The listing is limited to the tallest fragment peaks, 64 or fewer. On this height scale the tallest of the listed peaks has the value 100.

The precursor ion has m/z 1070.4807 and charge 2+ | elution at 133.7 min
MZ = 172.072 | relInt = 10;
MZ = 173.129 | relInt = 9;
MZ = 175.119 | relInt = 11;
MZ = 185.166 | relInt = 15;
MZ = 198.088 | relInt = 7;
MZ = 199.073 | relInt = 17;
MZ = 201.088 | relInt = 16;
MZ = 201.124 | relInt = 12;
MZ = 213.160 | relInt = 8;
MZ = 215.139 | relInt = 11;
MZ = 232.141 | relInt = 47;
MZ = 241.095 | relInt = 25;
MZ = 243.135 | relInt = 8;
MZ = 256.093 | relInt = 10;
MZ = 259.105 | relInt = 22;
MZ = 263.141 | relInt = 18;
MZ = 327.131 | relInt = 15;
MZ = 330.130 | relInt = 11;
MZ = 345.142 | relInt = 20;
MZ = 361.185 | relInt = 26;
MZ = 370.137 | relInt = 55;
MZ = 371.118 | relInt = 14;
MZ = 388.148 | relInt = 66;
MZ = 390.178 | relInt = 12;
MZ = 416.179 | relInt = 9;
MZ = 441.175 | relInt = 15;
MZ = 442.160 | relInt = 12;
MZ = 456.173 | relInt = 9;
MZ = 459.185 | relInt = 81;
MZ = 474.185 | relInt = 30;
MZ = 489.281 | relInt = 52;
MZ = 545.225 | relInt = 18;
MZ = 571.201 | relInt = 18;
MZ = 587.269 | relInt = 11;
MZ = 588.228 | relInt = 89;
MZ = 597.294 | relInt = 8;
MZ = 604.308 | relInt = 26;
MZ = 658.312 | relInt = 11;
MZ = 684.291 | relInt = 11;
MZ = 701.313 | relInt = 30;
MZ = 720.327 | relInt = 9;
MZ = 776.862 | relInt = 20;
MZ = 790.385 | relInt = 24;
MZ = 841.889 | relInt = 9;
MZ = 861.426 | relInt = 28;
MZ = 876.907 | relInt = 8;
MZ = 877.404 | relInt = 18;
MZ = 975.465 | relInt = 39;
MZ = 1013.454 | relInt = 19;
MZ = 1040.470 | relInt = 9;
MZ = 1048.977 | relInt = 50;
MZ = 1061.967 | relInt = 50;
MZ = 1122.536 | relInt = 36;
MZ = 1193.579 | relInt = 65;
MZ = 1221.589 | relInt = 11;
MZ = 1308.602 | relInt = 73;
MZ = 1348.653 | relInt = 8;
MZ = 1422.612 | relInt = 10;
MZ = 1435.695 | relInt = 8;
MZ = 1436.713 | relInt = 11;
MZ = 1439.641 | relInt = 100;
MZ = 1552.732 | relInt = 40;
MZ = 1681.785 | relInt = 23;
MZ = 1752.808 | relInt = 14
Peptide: [+43.0058]-AGSEAEIMDAFNAWDKEGR - highly likely, 85%
Modified residues: carbamylation on the N-terminus
Share of listed intensity explained: 75%
Cleavages seen: 18 of 18
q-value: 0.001
Protein's organism: Nematostella vectensis
Observed mass: 2138.947 Da
Matched peaks:
1439.641 y12
588.228 b6
459.185 b5
1308.602 y11
388.148 b4
1193.579 y10
370.137 b4-H2O
489.281 y4
1061.967 prec-NH3++
232.141 y2
1552.732 y13
975.465 y8
1122.536 y9
701.313 b7
861.426 y7
604.308 y5
361.185 y3
241.095 b3-H2O
790.385 y6
1681.785 y14
259.105 b3
776.862 y13++
345.142 int GSEA
1013.454 y18++
201.088 int EA
441.175 b5-H2O
1752.808 y15
215.139 int EI-CO
175.119 y1
330.130 int EAE
1422.612 y12-NH3
172.072 b2
720.327 y12++
597.294 y10++
243.135 int EI
876.907 y15++

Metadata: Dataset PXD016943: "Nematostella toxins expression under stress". The origin of the sample is Nematostella vectensis. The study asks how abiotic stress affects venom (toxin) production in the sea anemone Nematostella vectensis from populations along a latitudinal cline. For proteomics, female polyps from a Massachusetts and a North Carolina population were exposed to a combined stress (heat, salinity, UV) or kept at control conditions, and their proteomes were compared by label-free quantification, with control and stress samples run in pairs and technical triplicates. Conditions of this sample: material: whole polyps (3 females pooled); strain: North Carolina population; treatment: control (20 °C, normal conditions). Cleavage enzyme: trypsin. Fragmentation by HCD; spectra measured on Q Exactive.